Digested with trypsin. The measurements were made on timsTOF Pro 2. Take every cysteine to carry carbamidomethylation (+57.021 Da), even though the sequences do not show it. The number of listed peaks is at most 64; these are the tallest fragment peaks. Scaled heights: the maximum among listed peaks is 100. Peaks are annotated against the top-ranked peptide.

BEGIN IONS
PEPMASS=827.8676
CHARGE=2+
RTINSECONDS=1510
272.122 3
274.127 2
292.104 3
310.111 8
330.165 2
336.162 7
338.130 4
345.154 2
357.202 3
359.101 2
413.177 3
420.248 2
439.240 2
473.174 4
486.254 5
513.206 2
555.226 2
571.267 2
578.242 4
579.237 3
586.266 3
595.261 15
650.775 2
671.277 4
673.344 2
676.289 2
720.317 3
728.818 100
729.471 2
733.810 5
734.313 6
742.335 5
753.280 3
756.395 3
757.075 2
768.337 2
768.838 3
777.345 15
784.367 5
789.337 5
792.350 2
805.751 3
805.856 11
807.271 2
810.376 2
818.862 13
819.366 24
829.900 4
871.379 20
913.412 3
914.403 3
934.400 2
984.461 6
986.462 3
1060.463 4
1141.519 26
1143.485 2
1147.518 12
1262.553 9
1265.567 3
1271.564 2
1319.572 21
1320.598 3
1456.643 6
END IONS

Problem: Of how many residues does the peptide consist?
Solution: 13 residues.

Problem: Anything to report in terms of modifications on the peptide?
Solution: Negative.

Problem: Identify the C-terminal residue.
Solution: R, that is, arginine.

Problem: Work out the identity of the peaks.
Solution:
728.82 y11^2
819.37 prec-NH3^2
1319.57 y10
871.38 y6
777.35 y12^2
595.26 y4
818.86 prec-H2O^2
1147.52 y8
1262.55 y9
336.16 b3
984.46 y7
1456.64 y11
784.37 b7
742.34 y5
671.28 b6
473.17 internal HGDY
1060.46 b9
578.24 y4-NH3
768.84 y12-NH3^2
913.41 b8
720.32 y11-NH3^2
768.34 y12-H2O^2

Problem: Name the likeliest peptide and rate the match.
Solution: TPHGDYIEFPCYR
Match confidence: firm, 99%

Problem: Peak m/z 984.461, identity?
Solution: Assignment for m/z 984.461: y7, i.e. the last 7 residues (IEFPCYR), charge 1+.